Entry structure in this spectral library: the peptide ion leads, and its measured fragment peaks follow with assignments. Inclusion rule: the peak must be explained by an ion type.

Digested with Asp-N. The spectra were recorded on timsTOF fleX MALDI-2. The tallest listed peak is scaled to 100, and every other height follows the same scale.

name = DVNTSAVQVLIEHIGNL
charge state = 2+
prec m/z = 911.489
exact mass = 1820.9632
mass|rel_int|Ion
187.110|18|a2+
329.148|45|b3+
430.192|24|b4+
493.277|28|int LIEH
499.220|14|b5-H2O+
553.307|54|y5+
570.254|72|b6-H2O+
588.262|22|b6+
664.339|15|y6-H2O+
682.348|13|y6+
687.334|17|b7+
778.417|24|y7-NH3+
815.387|15|b8+
908.517|38|y8+
1007.575|17|y9+
1118.615|30|y10-NH3+
1135.652|100|y10+
1234.705|25|y11+
1235.705|36|y11+ isotope
1305.749|37|y12+
1392.781|100|y13+
1589.873|67|y15-H2O+
Assignment confidence: high